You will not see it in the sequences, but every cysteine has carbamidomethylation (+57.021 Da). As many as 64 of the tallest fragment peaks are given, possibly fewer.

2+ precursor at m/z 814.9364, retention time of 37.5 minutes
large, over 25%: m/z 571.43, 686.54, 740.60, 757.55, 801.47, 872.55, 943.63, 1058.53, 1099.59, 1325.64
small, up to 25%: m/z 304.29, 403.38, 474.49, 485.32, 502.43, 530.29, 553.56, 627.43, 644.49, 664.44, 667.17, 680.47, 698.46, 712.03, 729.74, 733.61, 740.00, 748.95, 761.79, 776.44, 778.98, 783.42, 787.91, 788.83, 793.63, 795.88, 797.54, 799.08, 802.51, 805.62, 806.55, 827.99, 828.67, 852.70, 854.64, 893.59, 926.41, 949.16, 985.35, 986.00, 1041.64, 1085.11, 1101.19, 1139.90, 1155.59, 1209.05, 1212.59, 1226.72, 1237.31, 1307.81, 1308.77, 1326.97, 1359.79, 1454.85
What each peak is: 304.29 [y2]; 403.38 [y3]; 474.49 [y4]; 571.43 [y5]; 686.54 [y6]; 801.47 [y7]; 872.55 [y8]; 1099.59 [y10]; 1212.59 [y11]; 1359.79 [y12]; 680.47 [y12^2]; 530.29 [b5]; 644.49 [b6]; 757.55 [b7]; 828.67 [b8]; 943.63 [b9]; 1058.53 [b10]; 1155.59 [b11]; 1226.72 [b12]; 1454.85 [b14]; 783.42 [y7-H2O]; 627.43 [b6-NH3]; 1041.64 [b10-NH3]; 1307.81 [b13-H2O]; 502.43 [a5]; 802.51 [y7 isotope]
What it could be: {"AVVFLNLADDPAVER": "high"}
PTMs: none | Monoisotopic mass: 1627.8570 Da | Error: +0.8 ppm | Intensity explained: 70% | Cleavages seen: 12 of 14 | Observed mass: 1627.858 Da | Order taken from the database: A1-V3

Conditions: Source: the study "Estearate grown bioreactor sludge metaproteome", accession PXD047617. Proteins were digested with trypsin. Fragmentation: CID. Fragment m/z values are accurate only to about 0.5.